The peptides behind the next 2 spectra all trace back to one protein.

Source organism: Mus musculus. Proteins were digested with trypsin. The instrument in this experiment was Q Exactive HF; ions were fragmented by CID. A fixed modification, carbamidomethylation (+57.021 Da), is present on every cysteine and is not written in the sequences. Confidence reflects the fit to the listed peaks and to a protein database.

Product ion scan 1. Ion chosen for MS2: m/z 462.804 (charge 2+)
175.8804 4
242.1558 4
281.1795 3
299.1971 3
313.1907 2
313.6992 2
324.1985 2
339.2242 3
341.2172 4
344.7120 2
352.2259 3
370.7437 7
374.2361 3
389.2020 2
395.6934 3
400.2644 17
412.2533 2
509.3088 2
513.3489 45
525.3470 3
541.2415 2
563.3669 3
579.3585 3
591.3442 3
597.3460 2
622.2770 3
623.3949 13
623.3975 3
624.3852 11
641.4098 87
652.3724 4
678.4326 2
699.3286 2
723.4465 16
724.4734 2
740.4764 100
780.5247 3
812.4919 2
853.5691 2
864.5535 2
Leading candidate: AIVQLKPR
Probability correct: 99%
Annotation: 400.2644 = y3 +KPR | 513.3489 = y4 +L | 641.4098 = y5 +Q | 740.4764 = y6 +V | 370.7437 = y6(2+) | 853.5691 = y7 +I | 412.2533 = b4 | 525.3470 = b5 +L | 624.3852 = y5-NH3 | 723.4465 = y6-NH3 | 341.2172 = int IVQ

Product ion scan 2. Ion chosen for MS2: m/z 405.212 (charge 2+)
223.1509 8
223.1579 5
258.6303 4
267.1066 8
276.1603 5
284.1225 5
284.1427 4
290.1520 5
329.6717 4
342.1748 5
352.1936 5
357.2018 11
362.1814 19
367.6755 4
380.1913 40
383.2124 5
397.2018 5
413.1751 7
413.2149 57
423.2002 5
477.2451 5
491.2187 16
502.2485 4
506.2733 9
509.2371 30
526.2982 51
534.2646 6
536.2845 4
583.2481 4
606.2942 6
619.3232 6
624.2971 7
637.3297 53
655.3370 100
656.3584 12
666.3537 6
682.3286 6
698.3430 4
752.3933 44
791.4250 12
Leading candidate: GPELHEK
Probability correct: 95%
Annotation: 276.1603 = y2 +EK | 413.2149 = y3 +H | 526.2982 = y4 +L | 655.3370 = y5 +E | 752.3933 = y6 +P | 284.1225 = b3 +GPE | 397.2018 = b4 +L | 534.2646 = b5 +H | 637.3297 = y5-H2O | 258.6303 = b5-H2O(2+) | 506.2733 = a5 | 267.1066 = int HE | 362.1814 = int ELH-H2O | 380.1913 = int ELH | 477.2451 = int PELH | 509.2371 = int ELHE

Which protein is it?
Plectin (Plec, Q9QXS1).